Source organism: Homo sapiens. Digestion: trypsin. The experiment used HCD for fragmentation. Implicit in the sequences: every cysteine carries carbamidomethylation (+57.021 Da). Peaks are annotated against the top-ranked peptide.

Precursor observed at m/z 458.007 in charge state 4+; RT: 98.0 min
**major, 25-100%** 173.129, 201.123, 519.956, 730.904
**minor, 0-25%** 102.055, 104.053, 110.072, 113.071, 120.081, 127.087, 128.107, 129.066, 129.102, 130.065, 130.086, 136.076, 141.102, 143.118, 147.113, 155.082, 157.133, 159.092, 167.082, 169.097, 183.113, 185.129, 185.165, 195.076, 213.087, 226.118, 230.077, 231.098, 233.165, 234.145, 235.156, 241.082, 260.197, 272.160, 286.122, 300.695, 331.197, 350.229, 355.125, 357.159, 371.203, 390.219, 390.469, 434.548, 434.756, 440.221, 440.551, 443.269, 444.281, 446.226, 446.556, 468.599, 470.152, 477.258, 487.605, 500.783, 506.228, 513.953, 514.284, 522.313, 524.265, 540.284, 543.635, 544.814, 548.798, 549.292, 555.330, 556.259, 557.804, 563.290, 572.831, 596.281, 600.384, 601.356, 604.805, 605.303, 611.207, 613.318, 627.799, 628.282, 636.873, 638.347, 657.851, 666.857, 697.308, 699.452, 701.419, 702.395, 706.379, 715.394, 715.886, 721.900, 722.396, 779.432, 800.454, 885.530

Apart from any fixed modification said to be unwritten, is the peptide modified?
Nope.

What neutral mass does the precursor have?
It comes to 1827.999 Da, via (m/z − 1.00728) × 4.

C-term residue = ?
Lysine [K].

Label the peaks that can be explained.
102.055 (imm(E)), 104.053 (imm(M)), 127.087 (PG-CO internal), 129.102 (y1-H2O), 130.086 (y1-NH3), 141.102 (AP-CO internal), 147.113 (y1), 155.082 (PG internal), 157.133 (LA-CO internal), 169.097 (AP internal), 173.129 (a2), 183.113 (b2-H2O), 185.129 (LA internal), 201.123 (b2), 226.118 (APG internal), 272.160 (b3), 286.122 (PGM internal), 357.159 (APGM internal), 390.219 (y15^4), 390.469 (y15^4 isotope), 468.599 (y13^3), 487.605 (y14^3), 519.956 (y15^3), 543.635 (y16^3), 544.814 (y10^2), 601.356 (y11^2), 636.873 (y12^2), 702.395 (y13^2), 721.900 (y14-H2O^2), 722.396 (y14-NH3^2), 730.904 (y14^2), 779.432 (y15^2)

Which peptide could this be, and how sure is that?
SLAPGMALGSGRRLVSEK - secure